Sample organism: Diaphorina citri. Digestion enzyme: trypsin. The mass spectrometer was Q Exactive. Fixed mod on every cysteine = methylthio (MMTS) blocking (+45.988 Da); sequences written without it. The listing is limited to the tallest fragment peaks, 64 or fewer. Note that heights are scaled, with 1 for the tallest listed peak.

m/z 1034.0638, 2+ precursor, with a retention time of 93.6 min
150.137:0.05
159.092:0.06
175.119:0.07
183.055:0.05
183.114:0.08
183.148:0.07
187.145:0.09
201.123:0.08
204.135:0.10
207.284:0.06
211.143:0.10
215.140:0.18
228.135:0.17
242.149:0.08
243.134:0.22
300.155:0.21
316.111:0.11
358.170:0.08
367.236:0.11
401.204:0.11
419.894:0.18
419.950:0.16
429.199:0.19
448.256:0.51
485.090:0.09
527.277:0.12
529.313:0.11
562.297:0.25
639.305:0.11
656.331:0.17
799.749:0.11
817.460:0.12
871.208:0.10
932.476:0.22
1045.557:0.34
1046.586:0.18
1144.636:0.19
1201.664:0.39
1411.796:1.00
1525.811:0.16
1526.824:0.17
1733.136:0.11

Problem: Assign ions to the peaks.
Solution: 183.148 internal-PL-CO | 204.135 y2 | 211.143 internal-PL | 215.140 a2 | 228.135 internal-LN | 243.134 b2 | 300.155 b3 | 367.236 internal-PLGV | 401.204 a4 | 429.199 b4 | 448.256 y4 | 562.297 y5 | 639.305 b6-NH3 | 656.331 b6 | 817.460 y8 | 932.476 y9 | 1045.557 y10 | 1144.636 y11 | 1201.664 y12 | 1411.796 y14 | 1525.811 y15 | 1526.824 y15 M+1

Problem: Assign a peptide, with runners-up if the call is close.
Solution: IEGELNPLGVIDAALNPFGK 99%

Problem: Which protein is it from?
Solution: Uncharacterized protein LOC103506519 (LOC103506519, A0A3Q0IM19), residues 573 to 592 (not unique: other genes encoding it, 1).

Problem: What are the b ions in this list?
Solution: b2, b3, b4 and b6.